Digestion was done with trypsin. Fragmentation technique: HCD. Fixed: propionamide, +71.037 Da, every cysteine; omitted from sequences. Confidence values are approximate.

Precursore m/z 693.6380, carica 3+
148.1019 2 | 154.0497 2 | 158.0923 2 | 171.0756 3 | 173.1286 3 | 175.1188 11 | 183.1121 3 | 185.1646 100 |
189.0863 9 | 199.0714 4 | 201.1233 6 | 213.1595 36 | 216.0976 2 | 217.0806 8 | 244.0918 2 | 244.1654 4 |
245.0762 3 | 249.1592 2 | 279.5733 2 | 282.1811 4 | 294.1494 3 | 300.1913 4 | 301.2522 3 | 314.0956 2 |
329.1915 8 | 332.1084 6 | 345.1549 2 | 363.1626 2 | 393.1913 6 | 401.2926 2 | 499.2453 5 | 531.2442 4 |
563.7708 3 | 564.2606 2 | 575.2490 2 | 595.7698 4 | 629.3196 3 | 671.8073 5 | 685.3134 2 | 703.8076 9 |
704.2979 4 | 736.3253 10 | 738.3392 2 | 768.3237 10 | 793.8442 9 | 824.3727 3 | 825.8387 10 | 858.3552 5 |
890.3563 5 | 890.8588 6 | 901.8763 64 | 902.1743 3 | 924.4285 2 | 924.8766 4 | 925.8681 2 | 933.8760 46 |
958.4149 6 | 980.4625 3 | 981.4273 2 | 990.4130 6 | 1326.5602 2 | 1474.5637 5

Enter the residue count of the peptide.
17 residues long.

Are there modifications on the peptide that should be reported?
Yes. To report: deamidation on Q4 and oxidation on M16.

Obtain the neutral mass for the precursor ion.
2077.892 Da, where the mass equals 3 times (m/z − 1.00728).

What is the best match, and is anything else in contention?
VLSQ[Deamidated]DESEEGYRYEAM[Oxidation]R (confident)

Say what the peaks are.
158.0923	y1-NH3
173.1286	int(LS-CO)
175.1188	y1
183.1121	int(LS-H2O)
185.1646	a2
189.0863	int(SQ[Deamidated]-CO)
199.0714	int(SQ[Deamidated]-H2O)
201.1233	int(LS)
213.1595	b2
217.0806	int(SQ[Deamidated])
245.0762	int(Q[Deamidated]D)
282.1811	b3-H2O
300.1913	b3
314.0956	int(SQ[Deamidated]D-H2O)
329.1915	y3-CH4SO
332.1084	int(SQ[Deamidated]D)
393.1913	y3
499.2453	y8-CH4SO(2+)
531.2442	y8(2+)
563.7708	y9-CH4SO(2+)
595.7698	y9(2+)
671.8073	y11-CH4SO(2+)
703.8076	y11(2+)
736.3253	y12-CH4SO(2+)
768.3237	y12(2+)
793.8442	y13-CH4SO(2+)
824.3727	y6-NH3
825.8387	y13(2+)
858.3552	y14-CH4SO(2+)
890.3563	y14(2+)
890.8588	y14(2+)+i
901.8763	y15-CH4SO(2+)
924.8766	y15-H2O(2+)
933.8760	y15(2+)
958.4149	y16-CH4SO(2+)
990.4130	y16(2+)

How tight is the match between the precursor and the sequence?
The calculated m/z comes out at 693.6372, for an error of +1.1 ppm.

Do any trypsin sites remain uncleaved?
1; cleavage was missed after R12.